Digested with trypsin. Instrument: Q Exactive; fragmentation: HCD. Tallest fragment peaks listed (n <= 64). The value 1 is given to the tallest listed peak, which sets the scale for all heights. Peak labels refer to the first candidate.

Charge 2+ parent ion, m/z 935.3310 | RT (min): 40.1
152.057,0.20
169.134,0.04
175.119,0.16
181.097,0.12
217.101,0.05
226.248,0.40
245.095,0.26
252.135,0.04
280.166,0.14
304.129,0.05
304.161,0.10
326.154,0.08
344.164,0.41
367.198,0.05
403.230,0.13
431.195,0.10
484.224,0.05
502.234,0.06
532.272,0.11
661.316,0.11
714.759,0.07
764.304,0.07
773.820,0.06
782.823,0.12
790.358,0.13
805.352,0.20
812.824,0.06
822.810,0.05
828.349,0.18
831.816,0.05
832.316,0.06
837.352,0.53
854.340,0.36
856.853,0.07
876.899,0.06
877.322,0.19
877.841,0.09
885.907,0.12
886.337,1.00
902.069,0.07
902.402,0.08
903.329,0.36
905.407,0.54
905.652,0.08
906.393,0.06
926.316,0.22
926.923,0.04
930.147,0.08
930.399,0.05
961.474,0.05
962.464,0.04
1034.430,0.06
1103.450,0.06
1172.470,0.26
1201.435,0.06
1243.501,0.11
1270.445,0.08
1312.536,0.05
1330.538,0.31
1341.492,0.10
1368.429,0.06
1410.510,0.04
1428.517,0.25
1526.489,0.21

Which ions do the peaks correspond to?
175.119 is y1; 181.097 is b2-CH4SO; 217.101 is a2; 245.095 is b2; 280.166 is b3-CH4SO; 304.161 is y2; 326.154 is b3-H2O; 344.164 is b3; 367.198 is b4-CH4SO; 403.230 is y3; 431.195 is b4; 484.224 is b5-H2O; 502.234 is b5; 532.272 is y4; 661.316 is y5; 714.759 is y12-H3PO4++; 790.358 is y6; 812.824 is y14-H3PO4++; 886.337 is parent-H3PO4++; 903.329 is parent-CH4SO++; 926.316 is parent-H2O++; 1034.430 is y8; 1103.450 is y9-H3PO4; 1201.435 is y9; 1270.445 is y10-H3PO4; 1341.492 is y11-H3PO4; 1368.429 is y10; 1428.517 is y12-H3PO4; 1526.489 is y12

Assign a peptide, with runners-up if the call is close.
M[+15.9949]PVSAS[+79.9663]S[+79.9663]EDEEEVER
Estimated probability: 0.99
Not ruled out: n/a

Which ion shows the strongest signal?
What appears at m/z 886.337 is parent-H3PO4++, namely the whole peptide after loss of phosphoric acid.

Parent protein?
Regulator of Vps4 activity in the MVB pathway protein (ISTL5, F4ITF9), residues 820 to 834 (not unique: other genes encoding it, 5).

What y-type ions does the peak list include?
y1, y2, y3, y4, y5, y6, y8, y9, y10 and y12.